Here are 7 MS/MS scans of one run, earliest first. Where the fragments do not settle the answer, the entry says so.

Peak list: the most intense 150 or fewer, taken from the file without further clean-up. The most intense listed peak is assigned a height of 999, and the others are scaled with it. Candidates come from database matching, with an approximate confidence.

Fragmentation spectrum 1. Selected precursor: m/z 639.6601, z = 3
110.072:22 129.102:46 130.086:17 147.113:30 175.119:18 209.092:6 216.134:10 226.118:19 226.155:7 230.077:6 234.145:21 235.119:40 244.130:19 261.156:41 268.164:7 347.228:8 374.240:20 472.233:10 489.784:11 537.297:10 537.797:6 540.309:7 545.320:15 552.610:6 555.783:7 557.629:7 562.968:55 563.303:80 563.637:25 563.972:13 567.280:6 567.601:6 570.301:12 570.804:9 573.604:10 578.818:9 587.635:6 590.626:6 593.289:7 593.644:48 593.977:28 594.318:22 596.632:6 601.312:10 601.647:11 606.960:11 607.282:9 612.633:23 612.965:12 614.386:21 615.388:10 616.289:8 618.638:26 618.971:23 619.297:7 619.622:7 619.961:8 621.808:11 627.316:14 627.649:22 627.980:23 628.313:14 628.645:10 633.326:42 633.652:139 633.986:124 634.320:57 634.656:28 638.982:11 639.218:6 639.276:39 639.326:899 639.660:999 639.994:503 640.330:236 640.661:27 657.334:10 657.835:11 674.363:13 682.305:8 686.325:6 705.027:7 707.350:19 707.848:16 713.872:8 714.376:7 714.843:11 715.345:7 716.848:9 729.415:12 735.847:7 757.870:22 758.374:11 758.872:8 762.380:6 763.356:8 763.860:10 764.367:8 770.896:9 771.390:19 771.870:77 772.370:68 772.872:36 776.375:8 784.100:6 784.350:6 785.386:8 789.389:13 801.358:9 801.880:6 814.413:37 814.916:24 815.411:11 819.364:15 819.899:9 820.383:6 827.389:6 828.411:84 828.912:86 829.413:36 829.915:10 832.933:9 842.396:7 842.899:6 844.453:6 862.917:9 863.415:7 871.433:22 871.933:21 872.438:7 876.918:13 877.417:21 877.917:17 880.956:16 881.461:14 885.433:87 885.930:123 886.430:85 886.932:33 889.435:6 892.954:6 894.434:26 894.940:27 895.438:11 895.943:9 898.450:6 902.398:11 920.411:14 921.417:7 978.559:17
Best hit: HPPVESGDTPK(ac)DPAVISK at M+1
ID confidence: 0.90
Fragment matches:
110.072  H immonium
129.102  y1-H2O
130.086  y1-NH3
147.113  y1
216.134  y2-H2O
234.145  y2
235.119  b2
268.164  PAV internal
347.228  y3
489.784  y9-H2O++
540.309  y10-H2O++
567.280  PPVESG internal
593.644  y17+++
593.977  y17+++ isotope
614.386  y6
615.388  y6 isotope
633.326  precursor-H2O+++
633.652  precursor-NH3+++
633.986  precursor-NH3+++ isotope
634.320  precursor-NH3+++ 2nd isotope
634.656  precursor-NH3+++ 3rd isotope
639.326  precursor+++
639.660  precursor+++ isotope
639.994  precursor+++ 2nd isotope
640.330  precursor+++ 3rd isotope
686.325  b7-H2O
729.415  y7
735.847  b14++
776.375  b15-H2O++
785.386  b15++
801.358  b8-H2O
819.364  b8
876.918  b17-NH3++
877.417  b17-NH3++ isotope
877.917  b17-NH3++ 2nd isotope
880.956  y17-H2O++
881.461  y17-H2O++ isotope
885.433  b17++
885.930  b17++ isotope
886.430  b17++ 2nd isotope
886.932  b17++ 3rd isotope
902.398  b9-H2O
920.411  b9
921.417  b9 isotope
978.559  y9-H2O

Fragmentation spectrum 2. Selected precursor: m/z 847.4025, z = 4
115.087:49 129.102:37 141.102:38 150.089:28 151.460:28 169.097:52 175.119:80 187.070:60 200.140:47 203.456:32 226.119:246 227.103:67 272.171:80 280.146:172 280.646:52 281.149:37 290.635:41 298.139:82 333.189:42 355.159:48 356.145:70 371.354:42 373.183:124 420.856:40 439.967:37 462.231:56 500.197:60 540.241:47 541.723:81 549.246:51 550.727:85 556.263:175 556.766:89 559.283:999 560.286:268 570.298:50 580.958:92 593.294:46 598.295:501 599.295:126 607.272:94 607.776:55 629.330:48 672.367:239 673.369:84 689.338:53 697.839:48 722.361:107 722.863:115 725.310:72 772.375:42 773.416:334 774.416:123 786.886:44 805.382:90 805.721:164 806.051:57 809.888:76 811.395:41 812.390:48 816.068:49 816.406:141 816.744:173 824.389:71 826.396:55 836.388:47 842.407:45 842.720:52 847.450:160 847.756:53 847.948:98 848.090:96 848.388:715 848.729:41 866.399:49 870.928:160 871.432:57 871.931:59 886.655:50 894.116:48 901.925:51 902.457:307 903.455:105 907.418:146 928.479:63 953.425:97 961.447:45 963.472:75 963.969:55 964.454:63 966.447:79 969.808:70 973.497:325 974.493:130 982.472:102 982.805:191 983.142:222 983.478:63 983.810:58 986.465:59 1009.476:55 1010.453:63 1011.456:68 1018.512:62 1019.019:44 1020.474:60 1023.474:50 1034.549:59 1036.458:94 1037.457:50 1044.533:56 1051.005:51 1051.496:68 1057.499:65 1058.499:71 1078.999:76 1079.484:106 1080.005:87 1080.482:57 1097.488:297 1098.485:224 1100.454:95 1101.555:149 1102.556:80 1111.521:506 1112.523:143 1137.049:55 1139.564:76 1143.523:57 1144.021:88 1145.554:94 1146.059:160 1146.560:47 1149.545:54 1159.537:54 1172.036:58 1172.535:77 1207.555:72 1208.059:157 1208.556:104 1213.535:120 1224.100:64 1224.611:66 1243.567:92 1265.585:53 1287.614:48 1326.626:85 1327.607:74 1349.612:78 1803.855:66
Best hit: unidentified

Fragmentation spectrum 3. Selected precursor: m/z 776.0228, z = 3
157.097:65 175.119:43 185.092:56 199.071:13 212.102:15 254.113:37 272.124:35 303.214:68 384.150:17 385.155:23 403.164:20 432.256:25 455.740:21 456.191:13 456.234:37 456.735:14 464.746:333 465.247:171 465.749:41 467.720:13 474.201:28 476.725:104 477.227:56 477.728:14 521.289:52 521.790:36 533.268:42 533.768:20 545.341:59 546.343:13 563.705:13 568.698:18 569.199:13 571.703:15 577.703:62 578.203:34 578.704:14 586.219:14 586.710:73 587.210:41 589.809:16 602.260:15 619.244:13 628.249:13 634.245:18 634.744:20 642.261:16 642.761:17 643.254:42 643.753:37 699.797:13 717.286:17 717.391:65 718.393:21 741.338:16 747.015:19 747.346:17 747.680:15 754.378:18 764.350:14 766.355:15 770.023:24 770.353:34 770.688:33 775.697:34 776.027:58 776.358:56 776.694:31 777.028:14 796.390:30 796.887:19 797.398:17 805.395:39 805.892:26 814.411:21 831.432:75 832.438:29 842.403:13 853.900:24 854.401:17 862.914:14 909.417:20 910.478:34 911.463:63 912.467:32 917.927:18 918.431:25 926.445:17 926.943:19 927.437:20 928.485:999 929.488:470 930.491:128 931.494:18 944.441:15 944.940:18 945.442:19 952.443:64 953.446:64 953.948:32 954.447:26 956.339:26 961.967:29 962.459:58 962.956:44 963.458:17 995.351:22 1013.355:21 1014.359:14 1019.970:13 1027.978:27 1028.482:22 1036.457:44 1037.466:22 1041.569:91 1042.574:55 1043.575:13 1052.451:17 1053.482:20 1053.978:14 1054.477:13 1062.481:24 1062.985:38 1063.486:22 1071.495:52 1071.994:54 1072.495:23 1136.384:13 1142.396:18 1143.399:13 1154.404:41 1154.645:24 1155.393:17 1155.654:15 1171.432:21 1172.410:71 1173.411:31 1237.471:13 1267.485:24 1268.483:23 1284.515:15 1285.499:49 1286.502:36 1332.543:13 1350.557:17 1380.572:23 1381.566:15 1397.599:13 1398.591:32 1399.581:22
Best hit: unassigned

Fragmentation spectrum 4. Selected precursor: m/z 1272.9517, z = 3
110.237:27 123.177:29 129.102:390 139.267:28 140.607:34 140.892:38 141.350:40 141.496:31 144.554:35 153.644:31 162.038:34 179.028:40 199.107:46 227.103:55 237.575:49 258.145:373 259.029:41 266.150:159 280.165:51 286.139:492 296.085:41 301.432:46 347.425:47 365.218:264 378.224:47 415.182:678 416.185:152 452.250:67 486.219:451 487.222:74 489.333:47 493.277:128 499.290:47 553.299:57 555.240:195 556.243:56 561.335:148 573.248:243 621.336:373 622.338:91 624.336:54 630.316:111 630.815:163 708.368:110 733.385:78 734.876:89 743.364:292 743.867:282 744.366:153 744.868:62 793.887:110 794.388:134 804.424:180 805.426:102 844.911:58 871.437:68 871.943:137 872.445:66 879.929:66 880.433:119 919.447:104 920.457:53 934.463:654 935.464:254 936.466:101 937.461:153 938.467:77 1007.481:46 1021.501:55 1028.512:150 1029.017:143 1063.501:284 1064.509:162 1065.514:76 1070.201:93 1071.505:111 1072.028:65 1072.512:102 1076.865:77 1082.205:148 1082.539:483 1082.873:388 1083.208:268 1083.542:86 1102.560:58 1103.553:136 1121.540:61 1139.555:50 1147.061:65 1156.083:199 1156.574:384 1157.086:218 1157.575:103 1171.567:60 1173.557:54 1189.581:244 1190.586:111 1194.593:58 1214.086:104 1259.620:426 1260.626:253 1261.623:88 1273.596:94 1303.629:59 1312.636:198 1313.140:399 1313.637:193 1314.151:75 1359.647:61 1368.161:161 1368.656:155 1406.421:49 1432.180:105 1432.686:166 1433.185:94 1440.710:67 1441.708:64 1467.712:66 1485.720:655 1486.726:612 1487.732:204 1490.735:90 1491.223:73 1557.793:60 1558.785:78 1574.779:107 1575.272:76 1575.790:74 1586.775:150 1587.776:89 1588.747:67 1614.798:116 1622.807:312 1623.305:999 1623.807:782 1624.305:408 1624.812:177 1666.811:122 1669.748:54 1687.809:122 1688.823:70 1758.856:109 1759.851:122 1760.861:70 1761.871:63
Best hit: (cam)-VEEASPPAVQQPTDPASPTVATTPEPVGSDAGDKNATK
ID confidence: 0.65
Alternatives: VE(cam)EASPPAVQQPTDPASPTVATTPEPVGSDAGDKNATK, probability 0.05
The doubt is over which residue is modified.
Fragment matches under the best match:
129.102  a1
199.107  PT internal
227.103  PE internal
258.145  a2
266.150  PPA internal
286.139  b2
365.218  PPAV internal
415.182  b3
416.185  b3 isotope
486.219  b4
487.222  b4 isotope
493.277  PPAVQ internal
553.299  PASPTV internal
555.240  b5-H2O
556.243  b5-H2O isotope
561.335  y5
573.248  b5
621.336  PPAVQQ internal
622.338  PPAVQQ internal isotope
630.316  y13++
630.815  y13++ isotope
733.385  y7
743.364  y15++
743.867  y15++ isotope
744.366  y15++ 2nd isotope
744.868  y15++ 3rd isotope
793.887  y16++
794.388  y16++ isotope
804.424  y8
805.426  y8 isotope
879.929  y18++
880.433  y18++ isotope
919.447  y9
920.457  y9 isotope
937.461  b9
938.467  b9 isotope
1028.512  y21++
1029.017  y21++ isotope
1063.501  y11
1064.509  y11 isotope
1065.514  y11 2nd isotope
1072.028  y22++
1147.061  y24-H2O++
1156.083  y24++
1156.574  y24++ isotope
1157.086  y24++ 2nd isotope
1259.620  y13
1260.626  y13 isotope
1261.623  y13 2nd isotope
1303.629  y27-H2O++
1312.636  y27++
1313.140  y27++ isotope
1313.637  y27++ 2nd isotope
1368.161  y28-NH3++
1368.656  y28-NH3++ isotope
1432.180  y29-NH3++
1432.686  y29-NH3++ isotope
1433.185  y29-NH3++ 2nd isotope
1440.710  y29++
1467.712  y15-H2O
1485.720  y15
1486.726  y15 isotope
1487.732  y15 2nd isotope
1586.775  y16
1587.776  y16 isotope
1622.807  y33++
1623.305  y33++ isotope
1623.807  y33++ 2nd isotope
1624.305  y33++ 3rd isotope
1687.809  y17
1688.823  y17 isotope
1758.856  y18
1759.851  y18 isotope
1760.861  y18 2nd isotope
1761.871  y18 3rd isotope

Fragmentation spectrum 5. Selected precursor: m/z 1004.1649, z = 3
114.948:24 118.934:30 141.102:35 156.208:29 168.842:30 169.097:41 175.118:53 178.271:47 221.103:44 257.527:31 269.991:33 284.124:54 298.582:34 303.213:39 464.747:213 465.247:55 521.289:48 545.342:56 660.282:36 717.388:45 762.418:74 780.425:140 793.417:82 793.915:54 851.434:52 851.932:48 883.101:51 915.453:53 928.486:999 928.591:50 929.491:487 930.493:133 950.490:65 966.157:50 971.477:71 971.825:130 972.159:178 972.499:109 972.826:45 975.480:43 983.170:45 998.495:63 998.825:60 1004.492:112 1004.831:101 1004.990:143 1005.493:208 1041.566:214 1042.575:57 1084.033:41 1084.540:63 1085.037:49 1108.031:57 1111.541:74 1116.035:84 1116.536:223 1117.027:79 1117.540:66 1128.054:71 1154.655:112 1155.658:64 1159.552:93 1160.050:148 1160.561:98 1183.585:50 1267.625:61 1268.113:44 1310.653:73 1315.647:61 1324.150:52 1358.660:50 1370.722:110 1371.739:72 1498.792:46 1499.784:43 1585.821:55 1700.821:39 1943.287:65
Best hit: DPAVIS(-h2o)KSPSM(ox)AQDSGASELLPNGDLEKR
ID confidence: 0.75
Fragment matches:
141.102  PA-CO internal
169.097  PA internal
175.118  y1
284.124  b3
303.213  y2
464.747  y8++
465.247  y8++ isotope
521.289  y9++
545.342  y4
717.388  y6
762.418  b8-H2O
780.425  b8
793.417  y15++
793.915  y15++ isotope
928.486  y8
929.491  y8 isotope
930.493  y8 2nd isotope
950.490  y18++
998.495  precursor-NH3+++
998.825  precursor-NH3+++ isotope
1041.566  y9
1042.575  y9 isotope
1084.033  y21-CH4SO++
1084.540  y21-CH4SO++ isotope
1085.037  y21-CH4SO++ 2nd isotope
1111.541  b11
1116.035  y21++
1154.655  y10
1155.658  y10 isotope
1159.552  y22++
1160.050  y22++ isotope
1160.561  y22++ 2nd isotope
1310.653  b13
1370.722  y12
1498.792  y14
1499.784  y14 isotope
1585.821  y15
1700.821  y16

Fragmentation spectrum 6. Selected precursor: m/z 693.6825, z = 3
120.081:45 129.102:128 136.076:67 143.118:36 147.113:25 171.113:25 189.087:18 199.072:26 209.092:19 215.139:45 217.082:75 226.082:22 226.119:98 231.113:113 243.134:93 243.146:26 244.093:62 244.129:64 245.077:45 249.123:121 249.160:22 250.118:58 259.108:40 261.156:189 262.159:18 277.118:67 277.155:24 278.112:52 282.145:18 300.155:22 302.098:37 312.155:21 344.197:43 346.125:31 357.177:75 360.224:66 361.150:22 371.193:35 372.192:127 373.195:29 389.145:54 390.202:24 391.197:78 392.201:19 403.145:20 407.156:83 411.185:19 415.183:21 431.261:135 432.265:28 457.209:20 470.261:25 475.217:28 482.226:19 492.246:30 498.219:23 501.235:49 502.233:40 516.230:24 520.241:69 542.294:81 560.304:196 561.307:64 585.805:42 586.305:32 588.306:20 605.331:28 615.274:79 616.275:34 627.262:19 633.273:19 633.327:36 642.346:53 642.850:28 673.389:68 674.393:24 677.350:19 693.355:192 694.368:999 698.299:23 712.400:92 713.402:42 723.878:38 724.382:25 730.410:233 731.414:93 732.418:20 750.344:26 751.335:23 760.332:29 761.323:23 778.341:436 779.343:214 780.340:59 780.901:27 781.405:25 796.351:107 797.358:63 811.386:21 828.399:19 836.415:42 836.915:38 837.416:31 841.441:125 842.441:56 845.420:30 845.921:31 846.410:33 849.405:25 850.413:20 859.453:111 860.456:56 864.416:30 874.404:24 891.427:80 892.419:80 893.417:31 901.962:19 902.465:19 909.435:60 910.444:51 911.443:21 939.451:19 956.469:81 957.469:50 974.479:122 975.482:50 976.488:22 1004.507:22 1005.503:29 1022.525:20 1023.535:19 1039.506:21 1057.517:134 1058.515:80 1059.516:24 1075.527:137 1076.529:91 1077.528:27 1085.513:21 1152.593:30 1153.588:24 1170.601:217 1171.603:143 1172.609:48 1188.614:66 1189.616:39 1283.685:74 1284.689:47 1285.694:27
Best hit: EFLENYLLT(-h2o)DEGLEAVNK
ID confidence: 0.60
Alternatives: EFLENYLLTD(-h2o)EGLEAVNK, probability 0.25
The doubt is over which residue is modified.
Fragment matches under the best match:
120.081  F immonium
129.102  y1-H2O
136.076  Y immonium
143.118  GL-CO internal
147.113  y1
171.113  GL internal
199.072  T(-h2o)D internal
215.139  LE-CO internal
217.082  DE-CO internal
226.082  EN-H2O internal
243.134  LE internal
243.146  y2-H2O
244.093  EN internal
244.129  y2-NH3
245.077  DE internal
249.123  a2
249.160  YL-CO internal
250.118  NY-CO internal
259.108  b2-H2O
261.156  y2
262.159  y2 isotope
277.118  b2
277.155  YL internal
278.112  NY internal
282.145  EGL-H2O internal
300.155  EGL internal
302.098  DEG internal
312.155  LT(-h2o)D internal
357.177  LEN internal
360.224  y3
371.193  GLEA internal
372.192  b3-H2O
373.195  b3-H2O isotope
389.145  ENY-H2O internal
390.202  b3
391.197  NYL internal
392.201  NYL internal isotope
407.156  ENY internal
415.183  DEGL internal
431.261  y4
432.265  y4 isotope
501.235  b4-H2O
520.241  LENY internal
542.294  y5-H2O
560.304  y5
561.307  y5 isotope
585.805  y11++
586.305  y11++ isotope
615.274  b5-H2O
616.275  b5-H2O isotope
642.346  y12++
642.850  y12++ isotope
673.389  y6
674.393  y6 isotope
712.400  y7-H2O
713.402  y7-H2O isotope
723.878  y13++
724.382  y13++ isotope
730.410  y7
731.414  y7 isotope
732.418  y7 2nd isotope
778.341  b6-H2O
779.343  b6-H2O isotope
780.340  b6-H2O 2nd isotope
780.901  y14++
781.405  y14++ isotope
796.351  b6
797.358  b6 isotope
836.415  y15-H2O++
836.915  y15-H2O++ isotope
837.416  y15-H2O++ 2nd isotope
841.441  y8-H2O
842.441  y8-H2O isotope
845.420  y15++
845.921  y15++ isotope
859.453  y8
860.456  y8 isotope
891.427  b7-H2O
901.962  y16++
902.465  y16++ isotope
909.435  b7
910.444  b7 isotope
911.443  b7 2nd isotope
956.469  y9-H2O
957.469  y9-H2O isotope
974.479  y9
975.482  y9 isotope
976.488  y9 2nd isotope
1004.507  b8-H2O
1022.525  b8
1023.535  b8 isotope
1039.506  y10-H2O
1057.517  y10
1058.515  y10 isotope
1059.516  y10 2nd isotope
1152.593  y11-H2O
1153.588  y11-H2O isotope
1170.601  y11
1171.603  y11 isotope
1172.609  y11 2nd isotope
1283.685  y12
1284.689  y12 isotope
1285.694  y12 2nd isotope

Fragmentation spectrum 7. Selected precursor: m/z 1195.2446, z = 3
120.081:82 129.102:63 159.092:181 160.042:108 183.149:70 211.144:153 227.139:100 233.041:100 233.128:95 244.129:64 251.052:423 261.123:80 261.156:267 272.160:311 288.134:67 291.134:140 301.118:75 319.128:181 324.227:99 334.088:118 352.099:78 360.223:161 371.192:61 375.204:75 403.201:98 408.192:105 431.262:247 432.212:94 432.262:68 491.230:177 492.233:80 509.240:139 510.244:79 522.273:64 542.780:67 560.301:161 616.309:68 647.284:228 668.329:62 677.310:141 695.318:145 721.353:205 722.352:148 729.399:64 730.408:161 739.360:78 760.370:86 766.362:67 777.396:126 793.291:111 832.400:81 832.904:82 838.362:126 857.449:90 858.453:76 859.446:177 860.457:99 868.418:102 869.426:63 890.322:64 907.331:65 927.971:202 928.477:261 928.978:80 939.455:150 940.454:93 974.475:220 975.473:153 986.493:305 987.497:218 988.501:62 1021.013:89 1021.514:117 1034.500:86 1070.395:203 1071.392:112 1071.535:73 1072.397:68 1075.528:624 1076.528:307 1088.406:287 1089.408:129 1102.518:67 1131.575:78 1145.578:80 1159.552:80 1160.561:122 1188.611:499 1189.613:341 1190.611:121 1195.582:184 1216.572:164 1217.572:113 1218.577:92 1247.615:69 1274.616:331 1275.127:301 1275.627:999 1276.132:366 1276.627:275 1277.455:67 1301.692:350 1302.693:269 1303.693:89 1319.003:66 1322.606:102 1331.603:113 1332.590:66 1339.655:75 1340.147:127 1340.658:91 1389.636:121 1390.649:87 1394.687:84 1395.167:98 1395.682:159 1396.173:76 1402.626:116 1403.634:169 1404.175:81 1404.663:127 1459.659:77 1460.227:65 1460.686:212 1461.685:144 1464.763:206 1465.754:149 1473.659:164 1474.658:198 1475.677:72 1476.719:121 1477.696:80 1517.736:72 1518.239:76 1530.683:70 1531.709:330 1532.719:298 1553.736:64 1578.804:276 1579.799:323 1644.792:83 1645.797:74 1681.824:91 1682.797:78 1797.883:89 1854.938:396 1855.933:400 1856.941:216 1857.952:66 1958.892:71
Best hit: SALMFNLQEPYFTWPLIAADGGYAFKYENGK(ac)
ID confidence: 0.35
Fragment matches:
120.081  F immonium
159.092  W immonium
272.160  b3
324.227  PLI internal
371.192  LQE internal
375.204  a4
403.201  b4
408.192  PYF internal
491.230  y8-NH3++
509.240  PYFT internal
510.244  PYFT internal isotope
647.284  b6-NH3
695.318  PYFTW internal
760.370  b7-NH3
777.396  b7
928.477  y17++
928.978  y17++ isotope
1034.500  b9
1145.578  y20++
1275.627  y22++
1276.132  y22++ isotope
1276.627  y22++ 2nd isotope
1395.167  y24-H2O++
1404.175  y24++
1517.736  y26++
1518.239  y26++ isotope

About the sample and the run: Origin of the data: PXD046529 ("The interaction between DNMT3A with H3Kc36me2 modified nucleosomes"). Sample origin: Homo sapiens. The sample: material: recombinant DNMT3A1 (1-427) in complex with H3Kc36me2 nucleosomes; treatment: EDC/sulfo-NHS cross-linking; extract: gel bands above DNMT3A1 1-427, tryptic digest. Proteins were cut into peptides with trypsin. Data were collected on Orbitrap Fusion Lumos.